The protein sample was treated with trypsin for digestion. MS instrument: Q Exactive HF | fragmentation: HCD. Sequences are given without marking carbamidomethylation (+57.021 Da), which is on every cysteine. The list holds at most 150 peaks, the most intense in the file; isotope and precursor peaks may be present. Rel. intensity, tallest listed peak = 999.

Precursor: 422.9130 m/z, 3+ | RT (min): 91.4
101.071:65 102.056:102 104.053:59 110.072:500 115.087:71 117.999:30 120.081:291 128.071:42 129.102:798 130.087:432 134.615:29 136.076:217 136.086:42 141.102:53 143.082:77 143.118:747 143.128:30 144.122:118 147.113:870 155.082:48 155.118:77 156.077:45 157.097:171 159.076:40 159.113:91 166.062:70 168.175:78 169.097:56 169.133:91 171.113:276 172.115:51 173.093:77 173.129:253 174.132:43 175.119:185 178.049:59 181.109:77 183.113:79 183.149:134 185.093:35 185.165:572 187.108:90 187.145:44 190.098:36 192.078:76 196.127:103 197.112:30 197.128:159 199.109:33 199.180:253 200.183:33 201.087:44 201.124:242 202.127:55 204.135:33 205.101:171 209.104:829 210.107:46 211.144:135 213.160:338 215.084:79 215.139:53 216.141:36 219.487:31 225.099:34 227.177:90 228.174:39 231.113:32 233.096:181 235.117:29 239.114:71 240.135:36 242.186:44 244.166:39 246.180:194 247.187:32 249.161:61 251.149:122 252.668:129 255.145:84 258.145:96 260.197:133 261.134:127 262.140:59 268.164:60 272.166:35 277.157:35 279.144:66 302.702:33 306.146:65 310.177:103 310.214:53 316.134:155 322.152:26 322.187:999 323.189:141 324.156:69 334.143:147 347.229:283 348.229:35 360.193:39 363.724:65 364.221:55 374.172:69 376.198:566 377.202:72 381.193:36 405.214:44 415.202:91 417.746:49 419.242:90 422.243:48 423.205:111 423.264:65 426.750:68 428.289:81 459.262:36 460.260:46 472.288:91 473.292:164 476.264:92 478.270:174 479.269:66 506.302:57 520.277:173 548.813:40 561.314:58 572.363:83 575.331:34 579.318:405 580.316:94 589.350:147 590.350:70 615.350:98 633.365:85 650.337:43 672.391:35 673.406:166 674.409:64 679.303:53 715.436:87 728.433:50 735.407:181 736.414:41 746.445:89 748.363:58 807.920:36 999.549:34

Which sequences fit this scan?
AHIPIGVTMTVK [almost certain]

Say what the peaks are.
  322.187 b3
  147.113 y1
  209.104 b2
  129.102 y1-H2O
  110.072 immonium H
  130.087 y1-NH3
  579.318 y5
  347.229 y3
  246.180 y2
  735.407 y7
  478.270 y4
  316.134 internal TMT-H2O
  334.143 internal TMT
  589.350 b6
  323.189 b3 M+1
  258.145 internal GVT
  580.316 y5 M+1
  419.242 b4
  181.109 a2
  590.350 b6 M+1
  479.269 y4 M+1
  268.164 internal PIG
  104.053 immonium M
  460.260 y4-H2O
  210.107 b2 M+1
  736.414 y7 M+1
  240.135 internal GVT-H2O

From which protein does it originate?
Small ribosomal subunit protein uS10 domain-containing protein (mrpl-48, O44159, Caenorhabditis elegans), residues 136 to 147.

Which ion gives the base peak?
m/z: 322.187 | Ion: b3 | Description: the first 3 residues (AHI), charge 1+

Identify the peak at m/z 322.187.
Ion b3 is the peak at m/z 322.187: the first 3 residues (AHI), charge 1+.

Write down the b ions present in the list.
b2, b3, b4 and b6.